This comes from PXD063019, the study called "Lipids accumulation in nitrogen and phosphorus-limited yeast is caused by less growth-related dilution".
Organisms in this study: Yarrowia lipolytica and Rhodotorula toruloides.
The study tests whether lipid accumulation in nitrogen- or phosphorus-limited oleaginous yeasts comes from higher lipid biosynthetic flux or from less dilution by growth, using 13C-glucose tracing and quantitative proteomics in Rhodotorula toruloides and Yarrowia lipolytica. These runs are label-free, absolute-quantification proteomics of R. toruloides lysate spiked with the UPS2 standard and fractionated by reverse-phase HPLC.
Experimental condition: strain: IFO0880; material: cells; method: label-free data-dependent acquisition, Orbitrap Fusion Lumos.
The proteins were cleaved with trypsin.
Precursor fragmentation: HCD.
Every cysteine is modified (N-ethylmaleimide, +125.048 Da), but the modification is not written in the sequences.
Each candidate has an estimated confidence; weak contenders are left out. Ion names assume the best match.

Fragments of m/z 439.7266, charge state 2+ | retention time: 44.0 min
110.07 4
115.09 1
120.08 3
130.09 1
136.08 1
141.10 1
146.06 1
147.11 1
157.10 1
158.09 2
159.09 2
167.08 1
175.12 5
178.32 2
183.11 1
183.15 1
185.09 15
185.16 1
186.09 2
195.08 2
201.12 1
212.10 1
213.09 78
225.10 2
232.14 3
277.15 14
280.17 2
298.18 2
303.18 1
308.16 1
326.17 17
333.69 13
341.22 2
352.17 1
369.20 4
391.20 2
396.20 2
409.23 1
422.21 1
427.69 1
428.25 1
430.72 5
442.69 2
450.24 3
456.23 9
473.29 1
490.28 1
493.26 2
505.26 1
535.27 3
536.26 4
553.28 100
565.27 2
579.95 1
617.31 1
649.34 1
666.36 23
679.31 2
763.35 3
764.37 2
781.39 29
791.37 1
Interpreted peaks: 175.12 y1 +R, 232.14 y2 +G, 369.20 y3 +H, 456.23 y4 +S, 553.28 y5 +P, 277.15 y5 2+, 666.36 y6 +L, 333.69 y6 2+, 781.39 y7 +D, 391.20 y7 2+, 213.09 b2 +PD, 326.17 b3 +L, 158.09 y1-NH3, 352.17 y3-NH3, 535.27 y5-H2O, 536.26 y5-NH3, 649.34 y6-NH3, 764.37 y7-NH3, 195.08 b2-H2O, 308.16 b3-H2O, 185.09 a2, 298.18 a3, 430.72 precursor-H2O 2+, 225.10 internal SH, 110.07 immonium H
Proposed peptide: PDLPSHGR [0.99]
Modified residues: none
Source protein: Lysophospholipase (FGENESH: predicted gene_5.359, A0A0K3CDG8)
Position in protein: 122-129